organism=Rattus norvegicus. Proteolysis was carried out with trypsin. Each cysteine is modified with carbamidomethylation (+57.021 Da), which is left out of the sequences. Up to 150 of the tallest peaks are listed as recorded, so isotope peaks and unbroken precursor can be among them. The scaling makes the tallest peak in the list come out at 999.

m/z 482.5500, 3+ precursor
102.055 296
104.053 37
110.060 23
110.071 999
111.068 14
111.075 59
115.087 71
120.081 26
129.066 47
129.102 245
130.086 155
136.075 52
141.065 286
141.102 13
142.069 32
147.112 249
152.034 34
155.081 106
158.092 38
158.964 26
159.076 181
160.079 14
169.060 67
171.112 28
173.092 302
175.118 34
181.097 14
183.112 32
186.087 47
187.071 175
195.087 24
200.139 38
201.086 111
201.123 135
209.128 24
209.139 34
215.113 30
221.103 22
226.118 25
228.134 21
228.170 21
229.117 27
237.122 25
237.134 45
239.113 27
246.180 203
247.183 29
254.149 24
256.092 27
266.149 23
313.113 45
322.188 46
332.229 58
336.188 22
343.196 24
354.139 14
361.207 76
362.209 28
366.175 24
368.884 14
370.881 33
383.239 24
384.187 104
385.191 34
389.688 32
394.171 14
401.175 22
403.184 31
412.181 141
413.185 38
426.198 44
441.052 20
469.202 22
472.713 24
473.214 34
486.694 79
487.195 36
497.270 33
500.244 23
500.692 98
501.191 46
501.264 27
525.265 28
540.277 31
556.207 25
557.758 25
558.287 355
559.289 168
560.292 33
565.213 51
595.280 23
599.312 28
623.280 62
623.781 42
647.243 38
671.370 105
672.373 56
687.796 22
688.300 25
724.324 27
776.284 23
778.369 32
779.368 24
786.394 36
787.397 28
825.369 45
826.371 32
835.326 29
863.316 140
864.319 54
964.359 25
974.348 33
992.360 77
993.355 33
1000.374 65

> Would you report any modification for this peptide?
The answer is no.

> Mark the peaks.
147.112 is y1 | 246.180 is y2 | 383.239 is y3 | 599.312 is y5 | 500.244 is y8²⁺ | 557.758 is y9²⁺ | 623.280 is y10²⁺ | 687.796 is y11²⁺ | 201.086 is b2 | 129.102 is y1-H2O | 130.086 is y1-NH3 | 228.170 is y2-H2O | 825.369 is y7-H2O | 173.092 is a2 | 354.139 is internal SEH | 366.175 is internal EHV | 401.175 is internal DRE | 102.055 is imm. E | 104.053 is imm. M | 110.071 is imm. H | 111.075 is imm. H+i | 247.183 is y2+i | 623.781 is y10²⁺+i | 688.300 is y11²⁺+i | 826.371 is y7-H2O+i

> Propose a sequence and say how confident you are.
  AEMDREDSEHVK	99%

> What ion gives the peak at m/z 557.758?
The ion y9²⁺ gives the peak at m/z 557.758; it corresponds to the last 9 residues (DREDSEHVK), charge 2+.

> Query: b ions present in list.
b2.

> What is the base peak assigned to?
The peak at m/z 110.071 comes from imm. H, that is, the immonium ion of histidine.

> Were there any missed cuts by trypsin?
Missed after R5; count 1.